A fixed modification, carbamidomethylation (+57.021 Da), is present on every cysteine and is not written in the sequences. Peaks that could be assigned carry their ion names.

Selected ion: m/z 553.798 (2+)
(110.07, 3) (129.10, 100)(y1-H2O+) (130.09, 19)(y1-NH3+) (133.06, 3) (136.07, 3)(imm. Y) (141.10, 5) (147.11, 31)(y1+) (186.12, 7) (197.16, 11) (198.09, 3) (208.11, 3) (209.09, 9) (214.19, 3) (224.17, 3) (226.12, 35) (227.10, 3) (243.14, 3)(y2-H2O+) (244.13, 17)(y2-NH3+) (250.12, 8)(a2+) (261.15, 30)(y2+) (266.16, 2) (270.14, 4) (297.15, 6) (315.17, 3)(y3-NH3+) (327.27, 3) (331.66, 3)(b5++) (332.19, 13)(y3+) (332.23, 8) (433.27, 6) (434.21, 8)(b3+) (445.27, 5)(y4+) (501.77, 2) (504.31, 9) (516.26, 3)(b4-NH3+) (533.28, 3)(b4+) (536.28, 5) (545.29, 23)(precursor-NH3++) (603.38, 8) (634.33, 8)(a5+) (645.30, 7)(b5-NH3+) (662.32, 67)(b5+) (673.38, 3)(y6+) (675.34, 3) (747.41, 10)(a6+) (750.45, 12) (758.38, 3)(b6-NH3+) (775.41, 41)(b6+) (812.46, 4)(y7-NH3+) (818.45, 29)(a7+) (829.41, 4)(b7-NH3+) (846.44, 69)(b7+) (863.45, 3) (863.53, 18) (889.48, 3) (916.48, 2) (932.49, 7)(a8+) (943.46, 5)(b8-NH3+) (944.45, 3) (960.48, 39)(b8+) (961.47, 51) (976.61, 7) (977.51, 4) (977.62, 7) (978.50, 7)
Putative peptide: NYRVEIANK - 99%
PTMs: none
Chemical formula: C48H79N15O15
Calculated monoisotopic mass: 1105.5880 Da
Share of listed intensity explained: 68%
Cleavages seen: 6 of 8
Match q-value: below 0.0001
Observed mass: 1105.581 Da
Order taken from the database: N1-R3

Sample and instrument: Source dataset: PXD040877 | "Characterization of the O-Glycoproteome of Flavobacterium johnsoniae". The sample was sourced from Flavobacterium johnsoniae UW101. Sample details: strain: UW101; material: soluble fraction; extract: SDS-PAGE gel bands, trypsin digest. The digesting enzyme was trypsin. What were the spectra measured on? Orbitrap Fusion Lumos.